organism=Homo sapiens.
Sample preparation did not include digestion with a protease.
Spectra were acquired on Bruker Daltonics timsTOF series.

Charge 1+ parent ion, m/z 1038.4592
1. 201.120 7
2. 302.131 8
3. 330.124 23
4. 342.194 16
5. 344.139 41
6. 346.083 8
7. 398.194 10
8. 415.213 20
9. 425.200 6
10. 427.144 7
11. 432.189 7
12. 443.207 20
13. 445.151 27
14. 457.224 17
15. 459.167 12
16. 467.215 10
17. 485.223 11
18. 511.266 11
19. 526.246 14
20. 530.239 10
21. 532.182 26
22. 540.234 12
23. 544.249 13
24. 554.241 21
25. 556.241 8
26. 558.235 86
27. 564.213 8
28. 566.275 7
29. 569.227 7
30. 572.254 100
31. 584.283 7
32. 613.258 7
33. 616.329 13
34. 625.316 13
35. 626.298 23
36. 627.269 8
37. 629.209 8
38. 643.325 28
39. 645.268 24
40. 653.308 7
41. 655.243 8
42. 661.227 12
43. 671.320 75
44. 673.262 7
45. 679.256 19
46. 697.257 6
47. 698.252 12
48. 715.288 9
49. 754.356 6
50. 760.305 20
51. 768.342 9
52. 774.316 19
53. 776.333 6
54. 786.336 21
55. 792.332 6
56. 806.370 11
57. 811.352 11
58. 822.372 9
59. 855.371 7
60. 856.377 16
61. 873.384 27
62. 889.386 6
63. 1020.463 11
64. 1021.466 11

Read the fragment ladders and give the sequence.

The neutral mass calculated from the precursor m/z 1038.4592 and charge 1+ is 1037.452 Da.

From the N-terminus, the b series, with one proton (1.007) as its origin:
b? 342.194: +341.187 = a gap that this step does not resolve
b? 457.224: +115.030 = D
b? 572.254: +115.030 = D
b? 671.320: +99.066 = V
b? 786.336: +115.016 = D
b? 873.384: +87.048 = S
What is left from the last b ion to MH+ less water: 147.06 = F

Partial sequence: [341.187 Da]DDVDSF.

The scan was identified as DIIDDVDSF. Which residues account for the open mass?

341.187 = DII (calculated 341.195)
Calculated mass 1037.455 Da; observed 1037.452 Da.

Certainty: very strong, 99%
Peak identities: 201.12 -> a2, 302.13 -> VDS internal, 330.12 -> DDV internal, 342.19 -> b3, 344.14 -> IDD internal, 443.21 -> IDDV internal, 445.15 -> DDVD internal, 457.22 -> b4, 467.22 -> y4, 544.25 -> a5, 554.24 -> b5-H2O, 564.21 -> y5-H2O, 572.25 -> b5, 643.33 -> a6, 653.31 -> b6-H2O, 671.32 -> b6, 679.26 -> y6-H2O, 697.26 -> y6, 768.34 -> b7-H2O, 786.34 -> b7, 792.33 -> y7-H2O, 855.37 -> b8-H2O, 873.38 -> b8, 1020.46 -> precursor-H2O, 1021.47 -> precursor-NH3